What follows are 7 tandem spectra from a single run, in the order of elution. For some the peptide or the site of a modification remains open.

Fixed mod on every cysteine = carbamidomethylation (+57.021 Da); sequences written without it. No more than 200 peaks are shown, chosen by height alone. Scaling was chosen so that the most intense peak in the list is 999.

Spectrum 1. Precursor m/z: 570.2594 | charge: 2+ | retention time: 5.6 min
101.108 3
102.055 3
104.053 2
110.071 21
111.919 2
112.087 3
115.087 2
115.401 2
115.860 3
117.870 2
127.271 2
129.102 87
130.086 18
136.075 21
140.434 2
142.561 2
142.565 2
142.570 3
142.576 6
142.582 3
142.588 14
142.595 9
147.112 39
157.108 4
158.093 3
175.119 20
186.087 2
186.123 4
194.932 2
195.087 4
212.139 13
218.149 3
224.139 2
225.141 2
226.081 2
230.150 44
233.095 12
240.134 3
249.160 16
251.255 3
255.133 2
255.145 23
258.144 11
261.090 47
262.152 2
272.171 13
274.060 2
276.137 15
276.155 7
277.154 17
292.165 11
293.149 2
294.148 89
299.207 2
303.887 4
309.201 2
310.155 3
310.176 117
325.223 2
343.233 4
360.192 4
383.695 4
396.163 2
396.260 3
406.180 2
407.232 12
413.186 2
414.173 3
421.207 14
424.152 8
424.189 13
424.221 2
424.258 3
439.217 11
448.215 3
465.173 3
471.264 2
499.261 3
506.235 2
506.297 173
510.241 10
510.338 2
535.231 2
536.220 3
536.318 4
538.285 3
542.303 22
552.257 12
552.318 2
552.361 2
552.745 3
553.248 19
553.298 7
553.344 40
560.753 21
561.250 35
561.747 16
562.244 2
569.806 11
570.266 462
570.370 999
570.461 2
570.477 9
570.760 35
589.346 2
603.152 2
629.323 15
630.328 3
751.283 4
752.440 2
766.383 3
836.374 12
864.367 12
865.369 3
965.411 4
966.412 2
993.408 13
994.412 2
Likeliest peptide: no reliable match

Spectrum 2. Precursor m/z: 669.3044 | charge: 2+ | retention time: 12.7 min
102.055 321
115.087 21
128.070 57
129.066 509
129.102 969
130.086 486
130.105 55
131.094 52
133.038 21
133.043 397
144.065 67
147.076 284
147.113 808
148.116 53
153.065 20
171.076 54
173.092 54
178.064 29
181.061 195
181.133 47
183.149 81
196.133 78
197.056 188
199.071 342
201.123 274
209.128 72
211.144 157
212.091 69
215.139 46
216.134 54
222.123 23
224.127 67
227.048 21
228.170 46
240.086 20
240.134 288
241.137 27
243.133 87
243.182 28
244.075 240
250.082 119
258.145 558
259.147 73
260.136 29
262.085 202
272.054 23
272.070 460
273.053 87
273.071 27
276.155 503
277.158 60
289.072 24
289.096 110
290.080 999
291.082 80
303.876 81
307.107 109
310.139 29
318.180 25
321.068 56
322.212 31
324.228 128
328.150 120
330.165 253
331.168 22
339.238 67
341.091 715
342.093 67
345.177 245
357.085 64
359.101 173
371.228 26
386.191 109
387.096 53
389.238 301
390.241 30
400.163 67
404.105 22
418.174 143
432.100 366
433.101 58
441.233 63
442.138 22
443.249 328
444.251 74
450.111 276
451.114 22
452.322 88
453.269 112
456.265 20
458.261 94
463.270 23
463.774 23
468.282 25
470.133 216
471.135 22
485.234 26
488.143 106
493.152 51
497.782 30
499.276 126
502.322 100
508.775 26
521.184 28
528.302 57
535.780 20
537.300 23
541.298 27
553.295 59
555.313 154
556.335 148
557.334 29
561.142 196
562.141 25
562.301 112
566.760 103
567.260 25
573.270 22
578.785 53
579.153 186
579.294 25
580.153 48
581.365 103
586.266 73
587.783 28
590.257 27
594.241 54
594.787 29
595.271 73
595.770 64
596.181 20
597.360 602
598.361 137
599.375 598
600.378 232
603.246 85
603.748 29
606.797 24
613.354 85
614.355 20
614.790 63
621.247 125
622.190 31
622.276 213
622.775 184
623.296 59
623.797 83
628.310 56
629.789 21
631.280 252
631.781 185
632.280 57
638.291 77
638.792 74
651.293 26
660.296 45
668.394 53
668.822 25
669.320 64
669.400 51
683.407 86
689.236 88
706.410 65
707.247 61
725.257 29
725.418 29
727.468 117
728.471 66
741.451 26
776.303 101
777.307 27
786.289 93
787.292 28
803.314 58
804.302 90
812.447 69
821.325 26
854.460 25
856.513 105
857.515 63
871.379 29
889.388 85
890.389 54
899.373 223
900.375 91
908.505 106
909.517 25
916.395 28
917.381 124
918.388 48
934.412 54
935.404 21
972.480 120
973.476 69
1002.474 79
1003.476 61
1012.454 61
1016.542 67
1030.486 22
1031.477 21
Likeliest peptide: none found

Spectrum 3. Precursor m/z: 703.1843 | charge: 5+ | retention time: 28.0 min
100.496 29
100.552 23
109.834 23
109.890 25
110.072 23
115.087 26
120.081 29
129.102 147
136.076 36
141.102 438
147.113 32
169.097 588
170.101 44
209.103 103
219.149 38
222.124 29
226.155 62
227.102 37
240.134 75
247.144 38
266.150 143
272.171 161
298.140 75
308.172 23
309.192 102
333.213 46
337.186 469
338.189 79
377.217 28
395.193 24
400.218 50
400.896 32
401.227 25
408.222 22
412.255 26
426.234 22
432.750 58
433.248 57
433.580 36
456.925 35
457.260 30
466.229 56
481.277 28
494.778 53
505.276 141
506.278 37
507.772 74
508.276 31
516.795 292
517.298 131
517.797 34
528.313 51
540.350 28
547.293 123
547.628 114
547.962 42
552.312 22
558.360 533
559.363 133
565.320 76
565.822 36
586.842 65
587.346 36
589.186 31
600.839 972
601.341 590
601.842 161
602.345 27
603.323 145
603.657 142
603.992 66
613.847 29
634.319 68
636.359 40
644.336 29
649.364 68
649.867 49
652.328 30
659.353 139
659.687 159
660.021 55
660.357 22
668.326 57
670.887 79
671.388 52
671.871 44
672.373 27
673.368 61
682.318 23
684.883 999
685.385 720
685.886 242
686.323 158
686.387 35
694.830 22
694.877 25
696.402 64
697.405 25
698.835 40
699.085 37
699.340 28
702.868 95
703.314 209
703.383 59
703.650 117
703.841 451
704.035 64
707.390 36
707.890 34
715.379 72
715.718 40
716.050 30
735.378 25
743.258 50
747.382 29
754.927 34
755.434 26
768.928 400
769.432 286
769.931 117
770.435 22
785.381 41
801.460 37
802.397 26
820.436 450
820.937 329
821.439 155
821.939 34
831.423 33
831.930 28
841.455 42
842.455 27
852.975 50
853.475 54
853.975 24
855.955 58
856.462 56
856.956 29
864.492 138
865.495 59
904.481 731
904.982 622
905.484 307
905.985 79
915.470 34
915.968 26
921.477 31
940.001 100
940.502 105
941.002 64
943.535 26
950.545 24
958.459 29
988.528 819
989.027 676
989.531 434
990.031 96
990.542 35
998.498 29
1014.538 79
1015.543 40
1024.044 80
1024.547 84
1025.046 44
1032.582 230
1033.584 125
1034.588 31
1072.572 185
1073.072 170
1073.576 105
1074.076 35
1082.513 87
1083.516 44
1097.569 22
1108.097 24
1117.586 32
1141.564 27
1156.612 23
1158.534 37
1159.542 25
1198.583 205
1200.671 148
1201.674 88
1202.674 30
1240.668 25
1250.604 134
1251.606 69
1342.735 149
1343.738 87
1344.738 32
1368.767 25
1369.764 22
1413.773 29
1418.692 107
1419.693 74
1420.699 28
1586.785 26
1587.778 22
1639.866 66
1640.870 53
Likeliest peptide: unidentified

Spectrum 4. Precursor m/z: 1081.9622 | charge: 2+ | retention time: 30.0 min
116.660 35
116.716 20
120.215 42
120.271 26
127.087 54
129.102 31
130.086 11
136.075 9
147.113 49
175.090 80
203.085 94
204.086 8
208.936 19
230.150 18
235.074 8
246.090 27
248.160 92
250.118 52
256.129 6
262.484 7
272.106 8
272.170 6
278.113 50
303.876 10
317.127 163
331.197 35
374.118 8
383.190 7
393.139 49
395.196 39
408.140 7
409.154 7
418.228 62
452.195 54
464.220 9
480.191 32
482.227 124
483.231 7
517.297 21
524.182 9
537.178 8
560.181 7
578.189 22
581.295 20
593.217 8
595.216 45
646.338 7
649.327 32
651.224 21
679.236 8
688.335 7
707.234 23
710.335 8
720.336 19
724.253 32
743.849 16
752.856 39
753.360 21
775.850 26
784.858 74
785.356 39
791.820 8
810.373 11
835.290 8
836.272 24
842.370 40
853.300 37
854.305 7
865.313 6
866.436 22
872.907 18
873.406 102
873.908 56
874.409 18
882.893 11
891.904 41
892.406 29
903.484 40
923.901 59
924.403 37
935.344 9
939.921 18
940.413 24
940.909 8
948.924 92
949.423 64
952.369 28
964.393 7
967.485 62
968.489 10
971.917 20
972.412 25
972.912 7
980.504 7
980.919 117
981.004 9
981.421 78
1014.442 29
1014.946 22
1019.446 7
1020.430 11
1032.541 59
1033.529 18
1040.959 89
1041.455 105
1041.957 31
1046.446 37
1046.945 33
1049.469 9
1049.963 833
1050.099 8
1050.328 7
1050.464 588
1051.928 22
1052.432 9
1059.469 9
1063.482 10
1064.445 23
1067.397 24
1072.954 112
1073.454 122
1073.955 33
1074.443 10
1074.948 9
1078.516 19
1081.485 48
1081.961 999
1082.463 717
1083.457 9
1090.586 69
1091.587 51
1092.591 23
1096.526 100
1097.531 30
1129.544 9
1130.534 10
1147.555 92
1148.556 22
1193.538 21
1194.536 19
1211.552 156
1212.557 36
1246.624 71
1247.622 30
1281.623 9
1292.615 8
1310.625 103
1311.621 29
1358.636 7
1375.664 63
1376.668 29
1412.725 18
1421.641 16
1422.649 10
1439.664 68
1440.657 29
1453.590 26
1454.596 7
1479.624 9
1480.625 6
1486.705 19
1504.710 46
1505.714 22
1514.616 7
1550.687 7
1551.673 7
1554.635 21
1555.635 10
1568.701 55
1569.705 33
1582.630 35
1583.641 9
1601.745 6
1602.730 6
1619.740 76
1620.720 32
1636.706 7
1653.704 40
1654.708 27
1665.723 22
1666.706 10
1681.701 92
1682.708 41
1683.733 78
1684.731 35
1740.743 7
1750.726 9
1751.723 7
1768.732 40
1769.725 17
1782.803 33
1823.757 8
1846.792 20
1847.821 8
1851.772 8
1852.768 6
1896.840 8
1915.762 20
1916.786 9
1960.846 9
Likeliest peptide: AMNYDEEVDETREVSM[+15.9949]TK 99%
Modified residues: oxidation on M16
Cleavages seen: 17 of 17
From protein: Titin (TTN, Q8WZ42)
Location: 32148-32165
Ion assignments:
m/z 147.113: y1
m/z 248.160: y2
m/z 395.196: y3
m/z 482.227: y4
m/z 581.295: y5
m/z 710.335: y6
m/z 866.436: y7
m/z 967.485: y8
m/z 1096.526: y9
m/z 1211.552: y10
m/z 1310.625: y11
m/z 1439.664: y12
m/z 720.336: y12++
m/z 1568.701: y13
m/z 784.858: y13++
m/z 1683.733: y14
m/z 842.370: y14++
m/z 1846.792: y15
m/z 923.901: y15++
m/z 1960.846: y16
m/z 980.919: y16++
m/z 1046.446: y17++
m/z 203.085: b2
m/z 317.127: b3
m/z 480.191: b4
m/z 595.216: b5
m/z 724.253: b6
m/z 853.300: b7
m/z 952.369: b8
m/z 1067.397: b9
m/z 1453.590: b12
m/z 1582.630: b13
m/z 791.820: b13++
m/z 1681.701: b14
m/z 1768.732: b15
m/z 1915.762: b16
m/z 129.102: y1-H2O
m/z 130.086: y1-NH3
m/z 230.150: y2-H2O
m/z 331.197: y3-CH4SO
m/z 418.228: y4-CH4SO
m/z 464.220: y4-H2O
m/z 517.297: y5-CH4SO
m/z 646.338: y6-CH4SO
m/z 903.484: y8-CH4SO
m/z 1078.516: y9-H2O
m/z 1147.555: y10-CH4SO
m/z 1193.538: y10-H2O
m/z 1246.624: y11-CH4SO
m/z 1292.615: y11-H2O
m/z 1375.664: y12-CH4SO
m/z 688.335: y12-CH4SO++
m/z 1504.710: y13-CH4SO
m/z 1550.687: y13-H2O
m/z 752.856: y13-CH4SO++
m/z 775.850: y13-H2O++
m/z 1619.740: y14-CH4SO
m/z 1665.723: y14-H2O
m/z 810.373: y14-CH4SO++
m/z 1782.803: y15-CH4SO
m/z 891.904: y15-CH4SO++
m/z 1896.840: y16-CH4SO
m/z 948.924: y16-CH4SO++
m/z 971.917: y16-H2O++
m/z 1014.442: y17-CH4SO++
m/z 578.189: b5-NH3
m/z 707.234: b6-NH3
m/z 835.290: b7-H2O
m/z 836.272: b7-NH3
m/z 935.344: b8-NH3
m/z 1750.726: b15-H2O
m/z 1851.772: b16-CH4SO
m/z 175.090: a2
m/z 452.195: a4
m/z 1554.635: a13
m/z 1653.704: a14
m/z 1740.743: a15
m/z 1049.963: p-CH4SO++
m/z 1072.954: p-H2O++
m/z 1081.961: p++
m/z 235.074: int SM[+15.9949]
m/z 246.090: int MN
m/z 250.118: int NY-CO
m/z 278.113: int NY
m/z 374.118: int DEE
m/z 393.139: int NYD
m/z 408.140: int YDE
m/z 409.154: int MNY
m/z 524.182: int MNYD
m/z 537.178: int YDEE
m/z 136.075: immonium Y
m/z 204.086: b2 iso1
m/z 483.231: y4 iso1
m/z 753.360: y13-CH4SO++ iso1
m/z 785.356: y13++ iso1
m/z 854.305: b7 iso1
m/z 892.406: y15-CH4SO++ iso1
m/z 924.403: y15++ iso1
m/z 949.423: y16-CH4SO++ iso1
m/z 968.489: y8 iso1
m/z 972.412: y16-H2O++ iso1
m/z 972.912: y16-H2O++ iso2
m/z 981.421: y16++ iso1
m/z 1014.946: y17-CH4SO++ iso1
m/z 1046.945: y17++ iso1
m/z 1050.464: p-CH4SO++ iso1
m/z 1073.454: p-H2O++ iso1
m/z 1073.955: p-H2O++ iso2
m/z 1082.463: p++ iso1
m/z 1097.531: y9 iso1
m/z 1148.556: y10-CH4SO iso1
m/z 1194.536: y10-H2O iso1
m/z 1212.557: y10 iso1
m/z 1247.622: y11-CH4SO iso1
m/z 1311.621: y11 iso1
m/z 1376.668: y12-CH4SO iso1
m/z 1440.657: y12 iso1
m/z 1454.596: b12 iso1
m/z 1505.714: y13-CH4SO iso1
m/z 1555.635: a13 iso1
m/z 1569.705: y13 iso1
m/z 1583.641: b13 iso1
m/z 1654.708: a14 iso1
m/z 1682.708: b14 iso1
m/z 1684.731: y14 iso1
m/z 1751.723: b15-H2O iso1
m/z 1769.725: b15 iso1
m/z 1852.768: b16-CH4SO iso1

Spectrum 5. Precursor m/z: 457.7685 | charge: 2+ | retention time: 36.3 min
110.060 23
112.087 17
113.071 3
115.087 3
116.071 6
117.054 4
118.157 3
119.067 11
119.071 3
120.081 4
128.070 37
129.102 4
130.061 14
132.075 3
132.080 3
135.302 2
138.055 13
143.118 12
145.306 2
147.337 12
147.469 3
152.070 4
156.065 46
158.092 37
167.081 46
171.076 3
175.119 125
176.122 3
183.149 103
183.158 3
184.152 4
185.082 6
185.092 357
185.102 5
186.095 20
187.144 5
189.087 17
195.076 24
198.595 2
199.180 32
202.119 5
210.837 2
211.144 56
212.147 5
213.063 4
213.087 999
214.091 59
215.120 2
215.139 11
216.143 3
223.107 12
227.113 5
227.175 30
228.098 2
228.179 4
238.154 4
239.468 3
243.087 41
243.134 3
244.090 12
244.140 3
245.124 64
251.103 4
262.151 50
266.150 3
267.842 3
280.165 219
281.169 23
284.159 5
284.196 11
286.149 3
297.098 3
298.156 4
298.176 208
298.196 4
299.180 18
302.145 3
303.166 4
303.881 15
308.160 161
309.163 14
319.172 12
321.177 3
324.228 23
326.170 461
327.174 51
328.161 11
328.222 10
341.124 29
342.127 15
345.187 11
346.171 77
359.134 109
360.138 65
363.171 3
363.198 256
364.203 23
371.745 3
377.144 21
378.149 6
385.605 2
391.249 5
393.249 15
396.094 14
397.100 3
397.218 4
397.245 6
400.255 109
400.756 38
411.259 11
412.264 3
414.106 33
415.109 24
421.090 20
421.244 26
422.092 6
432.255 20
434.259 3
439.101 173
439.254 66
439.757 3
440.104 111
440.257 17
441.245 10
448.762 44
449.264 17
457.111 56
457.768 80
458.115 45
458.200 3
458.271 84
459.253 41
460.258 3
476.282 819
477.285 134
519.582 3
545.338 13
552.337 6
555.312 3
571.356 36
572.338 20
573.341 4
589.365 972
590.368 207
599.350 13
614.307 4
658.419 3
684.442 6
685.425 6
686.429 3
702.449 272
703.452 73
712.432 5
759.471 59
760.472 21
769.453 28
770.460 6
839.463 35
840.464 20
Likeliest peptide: DPLITTVR 50% / none of these 50%
Ion assignments:
m/z 175.119: y1
m/z 476.282: y4
m/z 589.365: y5
m/z 702.449: y6
m/z 400.255: y7++
m/z 213.087: b2
m/z 326.170: b3
m/z 439.254: b4
m/z 158.092: y1-NH3
m/z 458.271: y4-H2O
m/z 571.356: y5-H2O
m/z 572.338: y5-NH3
m/z 684.442: y6-H2O
m/z 685.425: y6-NH3
m/z 391.249: y7-H2O++
m/z 195.076: b2-H2O
m/z 308.160: b3-H2O
m/z 421.244: b4-H2O
m/z 185.092: a2
m/z 298.176: a3
m/z 411.259: a4
m/z 448.762: p-H2O++
m/z 457.768: p++
m/z 183.149: int PL-CO
m/z 187.144: int IT-CO
m/z 199.180: int LI-CO
m/z 211.144: int PL
m/z 215.139: int IT
m/z 227.175: int LI
m/z 324.228: int PLI
m/z 328.222: int LIT
m/z 112.087: immonium R-NH3
m/z 176.122: y1 iso1
m/z 184.152: int PL-CO iso1
m/z 186.095: a2 iso1
m/z 212.147: int PL iso1
m/z 214.091: b2 iso1
m/z 216.143: int IT iso1
m/z 228.179: int LI iso1
m/z 299.180: a3 iso1
m/z 309.163: b3-H2O iso1
m/z 327.174: b3 iso1
m/z 400.756: y7++ iso1
m/z 412.264: a4 iso1
m/z 440.257: b4 iso1
m/z 449.264: p-H2O++ iso1
m/z 477.285: y4 iso1
m/z 573.341: y5-NH3 iso1
m/z 590.368: y5 iso1
m/z 686.429: y6-NH3 iso1
m/z 703.452: y6 iso1

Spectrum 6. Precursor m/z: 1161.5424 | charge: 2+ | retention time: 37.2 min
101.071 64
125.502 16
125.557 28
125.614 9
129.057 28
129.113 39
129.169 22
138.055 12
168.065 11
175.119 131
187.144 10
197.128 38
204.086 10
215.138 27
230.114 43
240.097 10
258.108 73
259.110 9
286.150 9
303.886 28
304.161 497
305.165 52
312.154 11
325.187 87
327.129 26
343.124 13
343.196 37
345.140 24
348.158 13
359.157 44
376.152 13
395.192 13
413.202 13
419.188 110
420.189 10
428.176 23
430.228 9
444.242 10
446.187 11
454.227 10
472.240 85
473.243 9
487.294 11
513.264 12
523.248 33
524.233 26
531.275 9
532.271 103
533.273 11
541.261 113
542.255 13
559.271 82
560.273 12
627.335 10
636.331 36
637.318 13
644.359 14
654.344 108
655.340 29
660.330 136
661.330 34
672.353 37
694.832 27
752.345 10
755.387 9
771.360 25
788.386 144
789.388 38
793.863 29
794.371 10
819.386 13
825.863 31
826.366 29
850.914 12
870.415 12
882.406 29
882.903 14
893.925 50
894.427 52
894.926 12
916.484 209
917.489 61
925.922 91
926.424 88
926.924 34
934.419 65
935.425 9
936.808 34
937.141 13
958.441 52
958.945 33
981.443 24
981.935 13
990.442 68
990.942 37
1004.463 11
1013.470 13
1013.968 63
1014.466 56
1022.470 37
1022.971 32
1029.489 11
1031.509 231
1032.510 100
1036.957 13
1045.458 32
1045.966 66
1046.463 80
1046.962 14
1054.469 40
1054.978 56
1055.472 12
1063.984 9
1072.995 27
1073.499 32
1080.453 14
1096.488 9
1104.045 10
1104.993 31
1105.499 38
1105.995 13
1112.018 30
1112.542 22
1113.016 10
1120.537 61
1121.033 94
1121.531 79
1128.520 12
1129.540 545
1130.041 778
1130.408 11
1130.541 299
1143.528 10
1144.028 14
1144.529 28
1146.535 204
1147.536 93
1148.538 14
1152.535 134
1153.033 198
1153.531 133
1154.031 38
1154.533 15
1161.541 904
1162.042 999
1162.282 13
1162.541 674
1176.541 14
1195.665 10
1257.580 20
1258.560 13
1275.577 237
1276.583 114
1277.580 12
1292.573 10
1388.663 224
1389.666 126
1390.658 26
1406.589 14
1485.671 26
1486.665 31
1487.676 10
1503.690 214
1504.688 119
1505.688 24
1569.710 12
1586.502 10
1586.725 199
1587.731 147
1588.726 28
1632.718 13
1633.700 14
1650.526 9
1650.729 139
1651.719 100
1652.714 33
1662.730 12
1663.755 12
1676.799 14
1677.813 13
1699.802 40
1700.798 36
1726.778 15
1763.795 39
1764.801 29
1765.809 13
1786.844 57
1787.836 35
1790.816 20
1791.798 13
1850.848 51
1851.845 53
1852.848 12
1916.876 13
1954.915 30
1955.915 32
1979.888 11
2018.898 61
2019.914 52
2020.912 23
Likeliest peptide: unidentified

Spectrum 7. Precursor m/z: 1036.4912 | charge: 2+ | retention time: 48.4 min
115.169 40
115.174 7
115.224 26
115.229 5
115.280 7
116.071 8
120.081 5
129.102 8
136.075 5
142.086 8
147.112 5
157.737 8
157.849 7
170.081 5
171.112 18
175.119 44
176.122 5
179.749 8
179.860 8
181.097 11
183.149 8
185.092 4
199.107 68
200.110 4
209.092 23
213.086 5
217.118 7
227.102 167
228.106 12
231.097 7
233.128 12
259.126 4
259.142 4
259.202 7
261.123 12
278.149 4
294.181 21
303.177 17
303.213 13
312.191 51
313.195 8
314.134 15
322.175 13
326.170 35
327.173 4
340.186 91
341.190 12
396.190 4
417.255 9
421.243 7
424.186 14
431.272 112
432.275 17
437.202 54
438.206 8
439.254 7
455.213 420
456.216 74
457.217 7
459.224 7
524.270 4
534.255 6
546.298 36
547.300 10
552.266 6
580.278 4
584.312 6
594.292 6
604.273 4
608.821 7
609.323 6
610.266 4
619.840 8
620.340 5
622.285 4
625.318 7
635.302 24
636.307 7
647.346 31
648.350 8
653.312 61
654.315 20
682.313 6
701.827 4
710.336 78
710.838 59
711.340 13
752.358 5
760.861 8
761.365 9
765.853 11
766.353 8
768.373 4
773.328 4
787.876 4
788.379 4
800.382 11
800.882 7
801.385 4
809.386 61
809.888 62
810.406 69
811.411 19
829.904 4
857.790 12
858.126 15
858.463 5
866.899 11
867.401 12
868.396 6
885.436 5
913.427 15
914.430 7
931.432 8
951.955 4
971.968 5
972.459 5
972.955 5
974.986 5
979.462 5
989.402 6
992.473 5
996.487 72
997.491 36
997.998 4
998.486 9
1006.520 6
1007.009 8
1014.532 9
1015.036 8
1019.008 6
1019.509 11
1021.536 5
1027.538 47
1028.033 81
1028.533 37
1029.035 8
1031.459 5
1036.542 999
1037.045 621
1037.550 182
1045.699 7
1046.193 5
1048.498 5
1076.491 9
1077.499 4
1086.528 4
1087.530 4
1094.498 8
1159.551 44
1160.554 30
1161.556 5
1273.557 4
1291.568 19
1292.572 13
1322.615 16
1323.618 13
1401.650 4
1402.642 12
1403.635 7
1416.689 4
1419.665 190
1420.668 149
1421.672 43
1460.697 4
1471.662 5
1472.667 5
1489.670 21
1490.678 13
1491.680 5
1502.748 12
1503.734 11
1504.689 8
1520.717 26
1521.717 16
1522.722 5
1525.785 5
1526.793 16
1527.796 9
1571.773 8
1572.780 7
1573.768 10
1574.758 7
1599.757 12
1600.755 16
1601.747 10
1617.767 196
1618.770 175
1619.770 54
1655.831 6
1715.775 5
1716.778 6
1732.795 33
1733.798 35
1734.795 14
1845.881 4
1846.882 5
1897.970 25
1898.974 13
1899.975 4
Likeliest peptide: no confident match

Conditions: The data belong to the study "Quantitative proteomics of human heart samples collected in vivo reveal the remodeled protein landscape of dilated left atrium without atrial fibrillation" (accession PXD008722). Sample origin: Homo sapiens. Sample conditions: material: right atrium biopsy; clinical group: mitral valve regurgitation; fraction: 8. Enzyme: trypsin. Fragmentation: HCD; instrument: Q Exactive.